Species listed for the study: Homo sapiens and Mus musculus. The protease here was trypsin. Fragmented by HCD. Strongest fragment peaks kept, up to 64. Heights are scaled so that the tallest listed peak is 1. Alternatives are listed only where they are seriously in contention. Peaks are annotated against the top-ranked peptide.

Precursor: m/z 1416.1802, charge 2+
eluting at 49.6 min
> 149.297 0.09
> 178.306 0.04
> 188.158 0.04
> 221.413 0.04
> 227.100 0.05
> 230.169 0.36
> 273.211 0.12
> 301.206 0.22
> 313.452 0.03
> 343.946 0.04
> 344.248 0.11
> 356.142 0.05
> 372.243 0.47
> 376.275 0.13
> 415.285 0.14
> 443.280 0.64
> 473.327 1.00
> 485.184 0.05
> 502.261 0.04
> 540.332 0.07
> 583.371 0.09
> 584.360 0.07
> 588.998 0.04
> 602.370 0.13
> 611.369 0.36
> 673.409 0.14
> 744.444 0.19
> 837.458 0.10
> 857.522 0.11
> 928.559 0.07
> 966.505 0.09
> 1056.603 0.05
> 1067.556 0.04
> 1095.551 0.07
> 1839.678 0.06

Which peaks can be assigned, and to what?
376.275 is y1 +K[+229.1629] | 473.327 is y2 +P | 602.370 is y3 +E | 673.409 is y4 +A | 744.444 is y5 +A | 857.522 is y6 +L | 928.559 is y7 +A | 301.206 is b1 +[+229.1629]-A | 372.243 is b2 +A | 443.280 is b3 +A | 540.332 is b4 +P | 611.369 is b5 +A | 837.458 is b7 +PE | 966.505 is b8 +E | 1095.551 is b9 +E | 584.360 is y3-H2O | 273.211 is a1 | 344.248 is a2 | 415.285 is a3 | 583.371 is a5 | 1067.556 is a9 | 227.100 is internal PE | 356.142 is internal PEE | 485.184 is internal PEEE | 230.169 is whole tag

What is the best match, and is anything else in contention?
[+229.1629]-AAAPAPEEEM[+15.9949]DEC[+57.0215]EQALAAEPK[+229.1629]
Reliability: 99%

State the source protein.
Elongation factor 1-gamma (EEF1G, P26641, Homo sapiens), residues 254 to 275; it is shared, with other genes numbering 1.

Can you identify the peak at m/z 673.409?
m/z 673.409 corresponds to y4, i.e. the last 4 residues (AEPK), charge 1+.